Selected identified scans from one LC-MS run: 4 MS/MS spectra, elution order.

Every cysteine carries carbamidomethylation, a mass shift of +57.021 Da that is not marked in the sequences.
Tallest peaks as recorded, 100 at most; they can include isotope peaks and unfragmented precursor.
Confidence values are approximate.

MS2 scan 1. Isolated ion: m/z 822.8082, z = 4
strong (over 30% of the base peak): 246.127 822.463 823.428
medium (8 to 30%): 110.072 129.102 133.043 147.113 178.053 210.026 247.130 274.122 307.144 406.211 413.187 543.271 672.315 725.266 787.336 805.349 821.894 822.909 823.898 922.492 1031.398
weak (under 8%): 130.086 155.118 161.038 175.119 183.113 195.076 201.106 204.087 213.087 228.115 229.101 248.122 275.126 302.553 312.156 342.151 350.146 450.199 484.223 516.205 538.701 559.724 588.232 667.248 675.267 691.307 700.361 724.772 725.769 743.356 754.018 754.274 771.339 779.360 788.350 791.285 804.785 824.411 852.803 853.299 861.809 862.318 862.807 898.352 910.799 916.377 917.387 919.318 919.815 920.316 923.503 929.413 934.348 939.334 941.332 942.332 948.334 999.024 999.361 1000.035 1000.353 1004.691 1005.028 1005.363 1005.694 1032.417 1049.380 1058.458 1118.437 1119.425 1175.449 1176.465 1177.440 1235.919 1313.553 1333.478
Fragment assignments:
110.072  H immonium
129.102  y1-H2O
130.086  y1-NH3
133.043  a1
147.113  y1
213.087  internal PD
246.127  a2
247.130  a2 isotope
274.122  b2
275.126  b2 isotope
307.144  y2
350.146  internal PDH
406.211  y3
516.205  y8^2+
543.271  y4
559.724  y9^2+
588.232  y10^2+
672.315  y5
675.267  b10^2+
787.336  y6
852.803  b13-NH3^2+
853.299  b13-NH3^2+ isotope
898.352  y7-H2O
916.377  y7
917.387  y7 isotope
941.332  b14^2+
1004.691  y24^3+
1005.028  y24^3+ isotope
1005.363  y24^3+ 2nd isotope
1005.694  y24^3+ 3rd isotope
1031.398  y8
1118.437  y9
1175.449  y10
First choice: CIPDHWQCDHEQDCNDGSDEDEHVCK with an M+3 precursor
Estimated probability: 0.90
Other candidates: none close
Species: Tenebrio molitor; Measured neutral mass: 3287.204 Da (M+3 peak)

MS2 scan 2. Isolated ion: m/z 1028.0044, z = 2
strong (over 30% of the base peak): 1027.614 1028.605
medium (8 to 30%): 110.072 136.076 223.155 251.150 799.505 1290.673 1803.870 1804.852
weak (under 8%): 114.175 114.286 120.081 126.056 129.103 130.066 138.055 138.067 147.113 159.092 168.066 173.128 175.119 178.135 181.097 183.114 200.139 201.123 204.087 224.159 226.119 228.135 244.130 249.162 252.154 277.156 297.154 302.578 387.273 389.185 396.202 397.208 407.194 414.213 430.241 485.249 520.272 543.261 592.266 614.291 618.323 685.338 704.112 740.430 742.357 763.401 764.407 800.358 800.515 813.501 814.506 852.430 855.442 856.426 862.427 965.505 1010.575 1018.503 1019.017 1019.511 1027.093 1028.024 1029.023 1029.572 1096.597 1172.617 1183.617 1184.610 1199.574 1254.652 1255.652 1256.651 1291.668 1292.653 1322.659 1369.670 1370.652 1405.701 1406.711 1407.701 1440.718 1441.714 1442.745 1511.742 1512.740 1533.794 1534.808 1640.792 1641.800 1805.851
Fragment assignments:
110.072  H immonium
120.081  F immonium
136.076  Y immonium
173.128  internal SL-CO
175.119  y1
183.114  internal SL-H2O
201.123  internal SL
223.155  a2
224.159  a2 isotope
249.162  internal IY-CO
251.150  b2
252.154  b2 isotope
277.156  internal IY
396.202  b3-H2O
397.208  b3-H2O isotope
414.213  b3
485.249  y3
543.261  b4
614.291  b5
685.338  b6
742.357  y5
800.358  b7
855.442  y6
1018.503  parent-H2O^2+
1096.597  y8
1183.617  y9
1184.610  y9 isotope
1199.574  b11
1254.652  y10
1255.652  y10 isotope
1256.651  y10 2nd isotope
1369.670  y11
1440.718  b13
1441.714  b13 isotope
1511.742  y13
1512.740  y13 isotope
1640.792  y14
1641.800  y14 isotope
1803.870  y15
First choice: HIYEAADASLQLQEFYR with an M+1 precursor
Estimated probability: 0.99
Other candidates: none close
Species: Tenebrio molitor; Measured neutral mass: 2053.994 Da (M+1 peak)

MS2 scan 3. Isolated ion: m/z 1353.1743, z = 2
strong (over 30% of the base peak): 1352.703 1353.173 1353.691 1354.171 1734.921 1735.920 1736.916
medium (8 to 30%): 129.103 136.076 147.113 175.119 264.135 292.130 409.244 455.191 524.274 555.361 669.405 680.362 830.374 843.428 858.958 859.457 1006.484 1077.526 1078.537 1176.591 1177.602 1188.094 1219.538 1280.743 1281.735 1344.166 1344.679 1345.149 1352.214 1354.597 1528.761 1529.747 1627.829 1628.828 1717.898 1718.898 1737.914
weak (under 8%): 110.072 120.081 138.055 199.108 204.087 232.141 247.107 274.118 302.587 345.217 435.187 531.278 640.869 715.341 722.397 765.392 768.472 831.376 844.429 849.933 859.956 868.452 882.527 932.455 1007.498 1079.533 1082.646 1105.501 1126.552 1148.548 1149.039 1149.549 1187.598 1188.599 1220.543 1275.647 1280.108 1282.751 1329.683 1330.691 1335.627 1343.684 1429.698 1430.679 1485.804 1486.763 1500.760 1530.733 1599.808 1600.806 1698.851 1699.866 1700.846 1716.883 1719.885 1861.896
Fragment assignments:
120.081  F immonium
129.103  y1-H2O
136.076  Y immonium
147.113  y1
199.108  b2-NH3
409.244  y3
435.187  internal YGVD
455.191  internal AYYG
524.274  y4
680.362  y6
715.341  b6
830.374  b7
831.376  b7 isotope
843.428  y7
844.429  y7 isotope
849.933  b15^2+
1006.484  y8
1077.526  y9
1078.537  y9 isotope
1079.533  y9 2nd isotope
1105.501  b9
1148.548  b20^2+
1176.591  y10
1177.602  y10 isotope
1187.598  y20^2+
1188.094  y20^2+ isotope
1188.599  y20^2+ 2nd isotope
1219.538  b10
1220.543  b10 isotope
1275.647  y11
1343.684  parent-H2O^2+
1344.166  parent-NH3^2+
1344.679  parent-NH3^2+ isotope
1429.698  b12
1485.804  y13
1500.760  a13
1528.761  b13
1627.829  b14
1628.828  b14 isotope
1698.851  b15
1699.866  b15 isotope
1861.896  b16
First choice: KSDNRNDFQNPLVVAYYGVDYVK with an M+1 precursor
Estimated probability: 0.99
Other candidates: none close
Species: Tenebrio molitor; Measured neutral mass: 2704.334 Da (M+1 peak)

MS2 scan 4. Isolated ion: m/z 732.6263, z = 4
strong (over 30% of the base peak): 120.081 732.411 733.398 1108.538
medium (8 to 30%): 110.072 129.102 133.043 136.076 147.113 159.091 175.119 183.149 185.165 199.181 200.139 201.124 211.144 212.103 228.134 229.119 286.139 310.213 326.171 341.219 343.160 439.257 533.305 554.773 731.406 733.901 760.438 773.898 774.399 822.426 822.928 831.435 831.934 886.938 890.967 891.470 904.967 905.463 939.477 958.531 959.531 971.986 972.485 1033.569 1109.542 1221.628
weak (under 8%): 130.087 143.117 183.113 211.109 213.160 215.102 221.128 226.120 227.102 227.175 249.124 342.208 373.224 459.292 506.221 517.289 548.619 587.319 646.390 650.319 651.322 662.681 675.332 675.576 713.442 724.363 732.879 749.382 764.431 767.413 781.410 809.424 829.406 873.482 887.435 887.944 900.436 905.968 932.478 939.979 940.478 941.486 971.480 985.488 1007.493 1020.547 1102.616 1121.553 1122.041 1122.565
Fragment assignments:
110.072  H immonium
120.081  F immonium
133.043  C(cam) immonium
175.119  y1
533.305  y5
646.390  y6
675.332  y12-NH3^2+
724.363  b12^2+
760.438  y7
822.426  b14-H2O^2+
822.928  b14-H2O^2+ isotope
831.435  b14^2+
831.934  b14^2+ isotope
904.967  b15^2+
905.463  b15^2+ isotope
905.968  b15^2+ 2nd isotope
958.531  y9
959.531  y9 isotope
985.488  y17-NH3^2+
First choice: RIPFSHSDRFGFLTFCPTNLGTTVR with an M+1 precursor
Estimated probability: 0.90
Other candidates: none close
Measured neutral mass: 2926.476 Da (M+1 peak)

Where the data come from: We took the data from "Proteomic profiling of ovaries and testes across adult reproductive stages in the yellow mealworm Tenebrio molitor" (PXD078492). The sample is from Tenebrio molitor. Experimental condition: material: ovary; time: 1 days post-eclosion. Peptides were produced with trypsin as the protease. The measurements used Q Exactive HF as the mass spectrometer and HCD for fragmentation.